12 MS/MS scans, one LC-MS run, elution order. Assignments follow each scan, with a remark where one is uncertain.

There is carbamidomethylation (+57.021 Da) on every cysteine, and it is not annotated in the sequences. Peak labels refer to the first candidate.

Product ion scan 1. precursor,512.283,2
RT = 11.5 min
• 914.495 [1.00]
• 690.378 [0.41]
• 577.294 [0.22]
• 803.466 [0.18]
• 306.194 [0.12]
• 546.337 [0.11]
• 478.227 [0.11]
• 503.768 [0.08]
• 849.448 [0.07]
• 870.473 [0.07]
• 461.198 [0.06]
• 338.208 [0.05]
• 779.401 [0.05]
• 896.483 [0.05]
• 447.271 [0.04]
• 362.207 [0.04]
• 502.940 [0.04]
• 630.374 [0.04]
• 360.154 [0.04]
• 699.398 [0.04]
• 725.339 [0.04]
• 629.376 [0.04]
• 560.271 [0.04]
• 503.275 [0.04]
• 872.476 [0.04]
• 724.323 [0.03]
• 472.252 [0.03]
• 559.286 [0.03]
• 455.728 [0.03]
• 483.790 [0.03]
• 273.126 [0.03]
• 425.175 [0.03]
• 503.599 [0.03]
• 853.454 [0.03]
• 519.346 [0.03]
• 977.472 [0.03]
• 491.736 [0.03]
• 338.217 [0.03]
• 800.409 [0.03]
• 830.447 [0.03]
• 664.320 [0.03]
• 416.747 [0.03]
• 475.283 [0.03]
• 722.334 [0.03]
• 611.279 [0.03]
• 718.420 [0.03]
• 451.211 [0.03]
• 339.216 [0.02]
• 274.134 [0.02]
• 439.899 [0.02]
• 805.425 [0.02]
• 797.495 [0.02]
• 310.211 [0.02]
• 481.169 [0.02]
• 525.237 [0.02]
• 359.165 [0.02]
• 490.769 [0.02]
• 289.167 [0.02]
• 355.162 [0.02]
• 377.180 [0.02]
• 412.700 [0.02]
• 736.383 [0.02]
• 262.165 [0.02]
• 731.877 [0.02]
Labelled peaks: a_3 (306.194); int(T[Dehydrated]II) (310.211); y_3-H2O (359.165); y_3-NH3 (360.154); y_3 (377.180); b_4 (447.271); y_4-NH3 (461.198); y_4 (478.227); parent-H2O++ (503.275); parent-NH3++ (503.768); b_5 (546.337); y_5-H2O (559.286); y_5-NH3 (560.271); y_5 (577.294); b_6-H2O (629.376); y_6 (690.378); y_7 (803.466); b_8 (849.448)
Sequence: HT[Dehydrated]IIVTSDR (90%)

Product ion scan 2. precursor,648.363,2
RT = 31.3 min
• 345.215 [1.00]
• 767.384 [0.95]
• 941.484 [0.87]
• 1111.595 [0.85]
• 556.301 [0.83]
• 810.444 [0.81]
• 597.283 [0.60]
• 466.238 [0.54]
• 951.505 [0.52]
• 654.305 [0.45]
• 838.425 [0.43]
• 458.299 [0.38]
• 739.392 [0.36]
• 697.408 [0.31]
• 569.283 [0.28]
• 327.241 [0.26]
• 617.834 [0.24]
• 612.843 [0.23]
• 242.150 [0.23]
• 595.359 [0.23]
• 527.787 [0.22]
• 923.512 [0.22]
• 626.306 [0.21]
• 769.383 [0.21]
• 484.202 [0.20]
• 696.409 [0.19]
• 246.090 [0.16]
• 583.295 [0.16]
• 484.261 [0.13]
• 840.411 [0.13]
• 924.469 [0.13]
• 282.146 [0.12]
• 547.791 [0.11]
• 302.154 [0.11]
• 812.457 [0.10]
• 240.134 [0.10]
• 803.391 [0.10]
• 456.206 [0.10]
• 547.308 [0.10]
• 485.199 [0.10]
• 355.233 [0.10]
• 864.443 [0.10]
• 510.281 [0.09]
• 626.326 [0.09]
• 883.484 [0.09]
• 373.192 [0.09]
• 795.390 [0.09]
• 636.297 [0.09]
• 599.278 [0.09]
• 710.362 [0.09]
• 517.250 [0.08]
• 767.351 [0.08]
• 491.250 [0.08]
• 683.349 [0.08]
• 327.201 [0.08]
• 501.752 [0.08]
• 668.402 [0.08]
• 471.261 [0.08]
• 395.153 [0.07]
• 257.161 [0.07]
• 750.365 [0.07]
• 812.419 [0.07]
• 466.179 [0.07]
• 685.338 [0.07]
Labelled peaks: b_3 (242.150); int(MN) (246.090); int(GLM) (302.154); y_3-H2O (327.201); a_4 (327.241); y_3 (345.215); b_4 (355.233); y_4 (458.299); y_9++ (527.787); y_10-NH3++ (547.791); y_10++ (556.301); b_6-NH3 (583.295); y_5 (595.359); y_11++ (612.843); b_7-H2O (683.349); y_6 (696.409); y_7 (810.444); b_8 (838.425); a_9 (923.512); y_8-NH3 (924.469); y_8 (941.484); b_9 (951.505); y_10 (1111.595)
Sequence: ALGLMNTHIPTK (99%)

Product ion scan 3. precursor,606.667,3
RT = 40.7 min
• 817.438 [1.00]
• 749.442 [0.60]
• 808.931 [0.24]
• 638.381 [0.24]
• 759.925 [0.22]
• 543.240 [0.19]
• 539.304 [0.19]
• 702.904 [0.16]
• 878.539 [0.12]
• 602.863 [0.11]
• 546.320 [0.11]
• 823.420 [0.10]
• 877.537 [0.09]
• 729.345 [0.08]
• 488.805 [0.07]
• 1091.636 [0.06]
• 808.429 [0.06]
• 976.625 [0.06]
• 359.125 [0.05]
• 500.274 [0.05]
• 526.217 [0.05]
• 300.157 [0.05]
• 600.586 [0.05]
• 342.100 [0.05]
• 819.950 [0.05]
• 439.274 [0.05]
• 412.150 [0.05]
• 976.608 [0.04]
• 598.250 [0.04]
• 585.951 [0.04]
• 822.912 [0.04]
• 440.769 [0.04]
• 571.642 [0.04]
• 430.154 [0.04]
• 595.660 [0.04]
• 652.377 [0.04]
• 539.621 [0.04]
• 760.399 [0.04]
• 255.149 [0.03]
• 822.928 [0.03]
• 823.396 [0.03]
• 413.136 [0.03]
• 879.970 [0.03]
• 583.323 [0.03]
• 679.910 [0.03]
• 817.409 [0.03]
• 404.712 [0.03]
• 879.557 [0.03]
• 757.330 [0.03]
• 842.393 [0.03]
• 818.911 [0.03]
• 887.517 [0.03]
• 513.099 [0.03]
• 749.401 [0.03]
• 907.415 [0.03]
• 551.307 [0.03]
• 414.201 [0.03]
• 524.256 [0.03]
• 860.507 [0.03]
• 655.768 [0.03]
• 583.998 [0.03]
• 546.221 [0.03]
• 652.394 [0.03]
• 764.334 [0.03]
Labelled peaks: -
Sequence: unassigned

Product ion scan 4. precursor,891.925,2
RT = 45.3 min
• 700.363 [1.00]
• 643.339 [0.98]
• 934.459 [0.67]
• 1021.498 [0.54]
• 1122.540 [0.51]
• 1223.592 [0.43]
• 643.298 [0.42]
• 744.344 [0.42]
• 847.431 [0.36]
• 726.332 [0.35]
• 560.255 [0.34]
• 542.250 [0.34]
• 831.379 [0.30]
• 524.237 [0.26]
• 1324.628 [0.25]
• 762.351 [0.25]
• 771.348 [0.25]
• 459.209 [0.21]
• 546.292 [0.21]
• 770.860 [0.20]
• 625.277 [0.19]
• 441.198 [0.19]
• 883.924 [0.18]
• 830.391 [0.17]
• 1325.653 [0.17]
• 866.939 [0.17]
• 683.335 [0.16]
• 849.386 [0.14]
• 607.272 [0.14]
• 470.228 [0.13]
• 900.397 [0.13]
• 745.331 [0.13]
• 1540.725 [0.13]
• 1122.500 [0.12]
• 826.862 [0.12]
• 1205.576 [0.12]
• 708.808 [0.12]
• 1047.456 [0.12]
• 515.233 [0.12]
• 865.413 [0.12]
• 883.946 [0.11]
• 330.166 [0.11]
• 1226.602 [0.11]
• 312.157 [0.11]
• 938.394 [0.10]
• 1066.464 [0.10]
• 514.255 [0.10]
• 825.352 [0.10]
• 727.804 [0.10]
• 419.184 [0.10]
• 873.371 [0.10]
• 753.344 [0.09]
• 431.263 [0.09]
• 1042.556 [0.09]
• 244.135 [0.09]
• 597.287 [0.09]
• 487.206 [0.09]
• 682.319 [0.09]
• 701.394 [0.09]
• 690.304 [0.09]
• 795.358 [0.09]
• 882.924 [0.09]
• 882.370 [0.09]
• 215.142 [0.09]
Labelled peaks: a_2 (215.142); b_3-H2O (312.157); b_3 (330.166); y_4 (431.263); b_4-H2O (441.198); b_4 (459.209); b_5-H2O (542.250); y_5 (546.292); b_5 (560.255); b_6-H2O (643.298); y_6 (643.339); y_7-NH3 (683.335); y_7 (700.363); b_7-H2O (744.344); b_7 (762.351); y_15++ (770.860); b_8-H2O (831.379); y_8 (847.431); b_8 (849.386); parent-H2O++ (882.924); y_9 (934.459); y_10 (1021.498); b_11-H2O (1122.500); y_11 (1122.540); y_12-H2O (1205.576); y_12 (1223.592); y_13 (1324.628); y_15 (1540.725)
Sequence: ELSETTTSSFGPN[Deamidated]GLNK (95%)

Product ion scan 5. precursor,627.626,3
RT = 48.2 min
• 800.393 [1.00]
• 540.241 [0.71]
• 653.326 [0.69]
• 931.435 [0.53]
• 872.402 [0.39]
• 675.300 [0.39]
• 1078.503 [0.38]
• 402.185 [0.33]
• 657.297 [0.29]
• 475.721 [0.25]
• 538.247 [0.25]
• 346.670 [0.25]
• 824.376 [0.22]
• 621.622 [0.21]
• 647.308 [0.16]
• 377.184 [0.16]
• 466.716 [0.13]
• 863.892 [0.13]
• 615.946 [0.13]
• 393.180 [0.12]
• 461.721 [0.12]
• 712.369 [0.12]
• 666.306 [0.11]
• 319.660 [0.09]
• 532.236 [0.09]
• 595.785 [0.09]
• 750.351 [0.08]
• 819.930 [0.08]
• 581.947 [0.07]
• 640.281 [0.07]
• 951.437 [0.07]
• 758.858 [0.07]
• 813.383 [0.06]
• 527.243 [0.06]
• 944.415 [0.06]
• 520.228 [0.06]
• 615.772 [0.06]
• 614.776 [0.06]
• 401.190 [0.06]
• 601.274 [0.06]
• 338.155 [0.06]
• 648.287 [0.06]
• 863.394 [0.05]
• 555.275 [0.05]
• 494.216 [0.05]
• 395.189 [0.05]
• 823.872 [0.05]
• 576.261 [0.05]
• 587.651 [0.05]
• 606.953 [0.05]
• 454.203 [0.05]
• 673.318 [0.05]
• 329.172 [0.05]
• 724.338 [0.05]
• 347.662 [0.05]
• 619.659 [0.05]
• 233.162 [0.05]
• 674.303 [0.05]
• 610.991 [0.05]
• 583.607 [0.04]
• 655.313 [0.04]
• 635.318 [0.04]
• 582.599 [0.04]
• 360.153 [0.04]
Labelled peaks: b_6++ (338.155); y_3-NH3 (360.153); b_7-H2O++ (393.180); b_7++ (402.185); b_8-H2O++ (466.716); b_8++ (475.721); b_5-H2O (520.228); b_9-H2O++ (532.236); b_5 (538.247); y_4 (540.241); b_10++ (614.776); parent-H2O+++ (621.622); y_5-H2O (635.318); a_6 (647.308); y_5 (653.326); b_6-H2O (657.297); int(PMATHQ) (666.306); b_6 (675.300); y_6 (800.393); y_13++ (823.872); y_14-H2O++ (863.394); y_14-NH3++ (863.892); y_14++ (872.402); y_7 (931.435); y_8 (1078.503)
Sequence: HPMATHQFMFLYSDR (99%)

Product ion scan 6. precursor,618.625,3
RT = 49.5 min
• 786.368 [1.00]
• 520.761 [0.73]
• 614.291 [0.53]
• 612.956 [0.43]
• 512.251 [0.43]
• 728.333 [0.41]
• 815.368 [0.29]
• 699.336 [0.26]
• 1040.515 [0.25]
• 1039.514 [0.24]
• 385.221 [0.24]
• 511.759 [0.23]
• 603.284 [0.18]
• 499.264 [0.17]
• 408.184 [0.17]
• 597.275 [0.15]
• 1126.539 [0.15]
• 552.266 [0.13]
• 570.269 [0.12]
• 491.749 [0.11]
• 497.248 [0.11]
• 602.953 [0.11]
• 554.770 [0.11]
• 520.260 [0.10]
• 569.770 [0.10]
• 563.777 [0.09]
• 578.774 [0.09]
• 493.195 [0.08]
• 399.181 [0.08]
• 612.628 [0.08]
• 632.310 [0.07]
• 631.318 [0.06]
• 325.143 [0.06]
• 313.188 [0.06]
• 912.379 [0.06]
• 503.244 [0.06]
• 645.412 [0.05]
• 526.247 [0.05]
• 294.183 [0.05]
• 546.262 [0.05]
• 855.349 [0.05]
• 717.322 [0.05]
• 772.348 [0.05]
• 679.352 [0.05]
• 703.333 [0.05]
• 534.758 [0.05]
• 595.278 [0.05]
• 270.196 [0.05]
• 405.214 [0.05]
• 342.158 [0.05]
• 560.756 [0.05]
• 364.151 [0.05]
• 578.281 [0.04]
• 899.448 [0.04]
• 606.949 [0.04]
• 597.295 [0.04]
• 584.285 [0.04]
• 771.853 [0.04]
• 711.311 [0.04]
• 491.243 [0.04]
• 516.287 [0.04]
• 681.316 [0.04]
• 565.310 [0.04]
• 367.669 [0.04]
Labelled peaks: b_2 (270.196); y_2 (294.183); b_6-H2O++ (342.158); int(SFE) (364.151); b_3 (385.221); b_7-H2O++ (399.181); y_3-H2O (405.214); b_7++ (408.184); y_8++ (491.749); int(SFEE) (493.195); y_9++ (520.260); b_10-NH3++ (526.247); b_10++ (534.758); y_4 (552.266); b_11++ (578.281); parent-H2O+++ (612.628); parent-NH3+++ (612.956); y_5 (699.336); b_14-H2O++ (771.853); b_14-NH3++ (772.348); y_6 (786.368); b_7 (815.368); y_7 (899.448); y_9 (1039.514); y_9 iso1 (1040.515)
Sequence: RLDSDNNGT[Dehydrated]ISFEEFK (90%)

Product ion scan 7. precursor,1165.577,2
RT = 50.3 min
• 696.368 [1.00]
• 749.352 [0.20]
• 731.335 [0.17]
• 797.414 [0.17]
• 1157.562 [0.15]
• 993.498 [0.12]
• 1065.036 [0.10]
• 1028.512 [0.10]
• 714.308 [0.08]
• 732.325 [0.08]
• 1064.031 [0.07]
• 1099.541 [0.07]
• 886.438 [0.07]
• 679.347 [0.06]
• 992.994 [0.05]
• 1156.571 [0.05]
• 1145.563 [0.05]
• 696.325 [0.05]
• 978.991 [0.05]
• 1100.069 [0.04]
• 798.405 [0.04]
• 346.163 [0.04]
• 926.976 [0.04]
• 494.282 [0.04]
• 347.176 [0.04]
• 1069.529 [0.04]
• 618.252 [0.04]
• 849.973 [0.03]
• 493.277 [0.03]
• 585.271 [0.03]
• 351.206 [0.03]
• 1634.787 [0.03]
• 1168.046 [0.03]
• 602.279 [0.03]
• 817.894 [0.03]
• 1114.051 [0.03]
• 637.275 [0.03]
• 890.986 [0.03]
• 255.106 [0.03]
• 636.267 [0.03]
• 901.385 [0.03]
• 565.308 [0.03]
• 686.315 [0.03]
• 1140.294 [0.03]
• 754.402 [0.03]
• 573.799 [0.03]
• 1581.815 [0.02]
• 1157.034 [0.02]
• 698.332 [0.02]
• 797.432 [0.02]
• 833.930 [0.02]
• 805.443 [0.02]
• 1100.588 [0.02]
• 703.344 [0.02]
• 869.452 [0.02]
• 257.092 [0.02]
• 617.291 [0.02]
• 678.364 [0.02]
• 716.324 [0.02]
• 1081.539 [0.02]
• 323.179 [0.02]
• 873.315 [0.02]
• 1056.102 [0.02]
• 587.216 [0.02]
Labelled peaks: int(PPGV) (351.206); int(PPGVAA) (493.277); b_6-H2O (618.252); b_6 (636.267); y_8-NH3 (679.347); y_8 (696.368); b_7-H2O (731.335); b_7-NH3 (732.325); b_7 (749.352); y_9 (797.414); b_15++ (817.894); b_19++ (992.994); b_19++ iso1 (993.498); b_20++ (1028.512); b_21++ (1064.031); b_22++ (1099.541); y_12 (1145.563); parent-H2O++ (1156.571); y_16 (1581.815); b_15 (1634.787)
Sequence: FGNTESLPNKPNYATPPGVAAAN (90%)

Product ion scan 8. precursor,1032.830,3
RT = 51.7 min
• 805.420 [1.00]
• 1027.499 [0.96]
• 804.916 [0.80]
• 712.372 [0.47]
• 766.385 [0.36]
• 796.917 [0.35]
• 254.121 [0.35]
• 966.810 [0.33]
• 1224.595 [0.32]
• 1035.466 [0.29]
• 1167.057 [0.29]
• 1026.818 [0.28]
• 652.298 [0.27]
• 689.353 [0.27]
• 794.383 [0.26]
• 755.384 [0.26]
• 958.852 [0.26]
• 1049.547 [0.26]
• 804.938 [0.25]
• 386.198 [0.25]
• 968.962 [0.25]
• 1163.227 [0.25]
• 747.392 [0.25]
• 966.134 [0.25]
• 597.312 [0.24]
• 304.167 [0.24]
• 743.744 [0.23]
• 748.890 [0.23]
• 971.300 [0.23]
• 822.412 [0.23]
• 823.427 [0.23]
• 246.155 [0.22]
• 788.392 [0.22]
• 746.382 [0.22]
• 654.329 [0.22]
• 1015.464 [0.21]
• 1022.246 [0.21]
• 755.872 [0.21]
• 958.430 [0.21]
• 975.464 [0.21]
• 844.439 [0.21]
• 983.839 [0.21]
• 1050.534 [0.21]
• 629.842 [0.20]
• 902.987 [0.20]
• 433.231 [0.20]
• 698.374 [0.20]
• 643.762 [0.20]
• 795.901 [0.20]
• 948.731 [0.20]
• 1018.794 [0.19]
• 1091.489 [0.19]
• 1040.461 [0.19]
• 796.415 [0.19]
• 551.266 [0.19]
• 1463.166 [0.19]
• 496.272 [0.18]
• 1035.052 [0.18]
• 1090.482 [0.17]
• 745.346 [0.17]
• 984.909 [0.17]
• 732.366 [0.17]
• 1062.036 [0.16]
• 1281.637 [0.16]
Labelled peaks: y_2 (304.167); b_6 (652.298); y_6 (732.366); b_14-H2O++ (746.382); b_7-H2O (747.392); b_14++ (755.384); b_15-H2O++ (795.901); b_15-NH3++ (796.415); b_15-NH3++ iso1 (796.917); b_15++ (804.916); b_15++ iso1 (805.420); b_8 (822.412); b_16-H2O++ (844.439); b_17++ (902.987); y_8-H2O (958.430); y_18-H2O++ (1015.464); parent-H2O+++ (1026.818); b_10 (1049.547); y_9 (1090.482); y_9 iso1 (1091.489)
Sequence: NAALH[Oxidation]EIGNIVHHSVPVSDNEDNNVTER (35%)

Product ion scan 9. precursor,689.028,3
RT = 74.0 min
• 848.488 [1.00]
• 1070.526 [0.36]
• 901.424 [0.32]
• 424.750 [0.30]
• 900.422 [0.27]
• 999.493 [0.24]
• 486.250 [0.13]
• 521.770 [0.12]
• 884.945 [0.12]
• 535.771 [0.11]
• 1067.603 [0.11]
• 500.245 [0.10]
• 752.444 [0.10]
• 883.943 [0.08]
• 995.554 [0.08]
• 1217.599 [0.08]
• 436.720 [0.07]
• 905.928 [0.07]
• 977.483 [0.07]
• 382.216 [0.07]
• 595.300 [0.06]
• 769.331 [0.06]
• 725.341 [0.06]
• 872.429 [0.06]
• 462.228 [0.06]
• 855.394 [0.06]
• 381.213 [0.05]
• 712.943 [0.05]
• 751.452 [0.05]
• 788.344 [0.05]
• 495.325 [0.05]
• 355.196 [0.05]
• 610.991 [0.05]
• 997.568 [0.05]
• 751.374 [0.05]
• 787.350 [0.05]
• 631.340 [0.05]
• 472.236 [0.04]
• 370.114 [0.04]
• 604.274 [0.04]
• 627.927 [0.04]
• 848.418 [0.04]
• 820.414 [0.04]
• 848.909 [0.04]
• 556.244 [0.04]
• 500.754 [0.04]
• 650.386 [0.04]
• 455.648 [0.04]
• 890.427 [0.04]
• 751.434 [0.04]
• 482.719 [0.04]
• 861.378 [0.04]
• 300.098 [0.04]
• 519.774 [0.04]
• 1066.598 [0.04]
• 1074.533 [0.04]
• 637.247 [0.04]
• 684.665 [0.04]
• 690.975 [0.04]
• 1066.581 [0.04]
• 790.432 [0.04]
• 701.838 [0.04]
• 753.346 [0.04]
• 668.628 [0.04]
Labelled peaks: int(PTGV) (355.196); y_3 (381.213); y_8++ (424.750); b_10++ (500.245); b_11++ (535.771); y_6 (650.386); y_7 (751.434); b_8-H2O (769.331); b_8 (787.350); y_8 (848.488); a_9 (872.429); b_9 (900.422); y_9 (995.554); b_10 (999.493); y_10 (1066.598); b_11 (1070.526); b_12 (1217.599)
Sequence: FTDHGATGLVAFPTGVLYAK (90%)

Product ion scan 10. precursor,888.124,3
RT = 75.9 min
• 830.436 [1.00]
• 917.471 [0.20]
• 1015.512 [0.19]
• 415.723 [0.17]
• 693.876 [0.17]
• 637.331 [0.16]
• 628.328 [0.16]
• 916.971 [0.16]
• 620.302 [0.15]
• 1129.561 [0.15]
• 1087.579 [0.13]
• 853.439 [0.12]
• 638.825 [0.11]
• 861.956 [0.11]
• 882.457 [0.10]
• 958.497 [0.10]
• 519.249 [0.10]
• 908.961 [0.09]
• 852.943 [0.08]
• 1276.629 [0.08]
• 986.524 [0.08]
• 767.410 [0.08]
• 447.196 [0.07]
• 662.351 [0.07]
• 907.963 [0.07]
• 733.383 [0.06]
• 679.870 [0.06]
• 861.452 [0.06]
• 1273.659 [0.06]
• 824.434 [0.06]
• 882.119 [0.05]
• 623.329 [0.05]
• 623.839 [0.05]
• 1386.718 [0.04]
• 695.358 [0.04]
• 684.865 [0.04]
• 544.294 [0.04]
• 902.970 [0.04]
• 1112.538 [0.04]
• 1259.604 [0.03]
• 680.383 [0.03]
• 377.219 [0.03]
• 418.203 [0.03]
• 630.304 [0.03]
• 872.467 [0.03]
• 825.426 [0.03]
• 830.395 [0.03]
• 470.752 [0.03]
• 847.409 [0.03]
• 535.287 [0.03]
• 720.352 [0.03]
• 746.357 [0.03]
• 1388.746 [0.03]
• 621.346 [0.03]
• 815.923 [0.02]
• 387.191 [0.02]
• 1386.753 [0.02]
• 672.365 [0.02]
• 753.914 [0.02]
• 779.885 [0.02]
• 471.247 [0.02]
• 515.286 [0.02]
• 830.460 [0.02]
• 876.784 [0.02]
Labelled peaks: int(SGIE) (387.191); y_3 (418.203); int(FNGQ) (447.196); b_10-H2O++ (535.287); b_10++ (544.294); b_11-H2O++ (628.328); b_11++ (637.331); b_6 (662.351); b_12-H2O++ (684.865); b_12++ (693.876); b_13++ (767.410); b_14-NH3++ (815.923); b_14++ (824.434); b_15++ (852.943); b_15++ iso1 (853.439); b_16-H2O++ (907.963); b_16++ (916.971); b_16++ iso1 (917.471); b_9 (986.524); b_10 (1087.579); b_11 (1273.659); b_12 (1386.753)
Sequence: FSGIEKPQVTWLFNGQPLEANER isolated at M+2 (90%)

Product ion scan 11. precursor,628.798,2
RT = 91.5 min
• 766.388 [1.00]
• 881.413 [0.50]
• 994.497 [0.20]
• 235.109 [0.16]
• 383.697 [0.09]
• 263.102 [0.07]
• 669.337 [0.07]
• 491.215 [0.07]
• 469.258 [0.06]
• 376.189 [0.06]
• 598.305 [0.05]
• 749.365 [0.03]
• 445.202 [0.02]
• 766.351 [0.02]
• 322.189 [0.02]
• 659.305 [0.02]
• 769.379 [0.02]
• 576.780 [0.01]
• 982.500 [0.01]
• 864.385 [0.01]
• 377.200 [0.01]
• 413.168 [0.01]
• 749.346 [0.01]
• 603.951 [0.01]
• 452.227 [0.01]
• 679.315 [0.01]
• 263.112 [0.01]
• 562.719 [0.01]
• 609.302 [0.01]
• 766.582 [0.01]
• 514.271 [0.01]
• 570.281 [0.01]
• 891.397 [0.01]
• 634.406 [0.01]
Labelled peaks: -
Sequence: unknown

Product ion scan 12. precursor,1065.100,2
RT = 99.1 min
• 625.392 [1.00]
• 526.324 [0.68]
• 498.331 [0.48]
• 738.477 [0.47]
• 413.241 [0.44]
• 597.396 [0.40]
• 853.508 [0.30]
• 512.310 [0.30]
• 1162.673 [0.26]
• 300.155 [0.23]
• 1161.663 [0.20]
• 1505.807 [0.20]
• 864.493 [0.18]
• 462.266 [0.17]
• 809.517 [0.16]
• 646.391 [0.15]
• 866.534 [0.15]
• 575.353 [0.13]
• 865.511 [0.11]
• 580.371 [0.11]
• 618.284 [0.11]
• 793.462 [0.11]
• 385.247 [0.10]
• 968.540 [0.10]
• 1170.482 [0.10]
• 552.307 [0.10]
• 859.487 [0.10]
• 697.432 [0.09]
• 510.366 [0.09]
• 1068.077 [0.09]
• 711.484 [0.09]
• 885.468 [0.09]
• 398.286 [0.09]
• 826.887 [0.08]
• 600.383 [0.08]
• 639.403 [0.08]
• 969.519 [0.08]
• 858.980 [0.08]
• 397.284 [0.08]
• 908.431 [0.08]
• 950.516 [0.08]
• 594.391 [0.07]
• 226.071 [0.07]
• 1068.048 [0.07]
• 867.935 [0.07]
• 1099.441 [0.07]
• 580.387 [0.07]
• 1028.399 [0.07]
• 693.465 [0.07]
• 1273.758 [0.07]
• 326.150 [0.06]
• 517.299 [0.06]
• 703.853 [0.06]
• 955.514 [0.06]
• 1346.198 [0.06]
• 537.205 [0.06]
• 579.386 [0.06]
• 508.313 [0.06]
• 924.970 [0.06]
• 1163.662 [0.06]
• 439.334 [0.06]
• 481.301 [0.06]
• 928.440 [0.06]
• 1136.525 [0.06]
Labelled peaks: -
Sequence: unknown

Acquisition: Sample from Adineta vaga. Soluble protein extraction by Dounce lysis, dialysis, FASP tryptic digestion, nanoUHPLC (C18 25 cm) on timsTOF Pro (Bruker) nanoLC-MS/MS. Recorded for this sample: material: whole animal soluble protein extract. Digestion of the proteins employed trypsin. MS used: timsTOF Pro.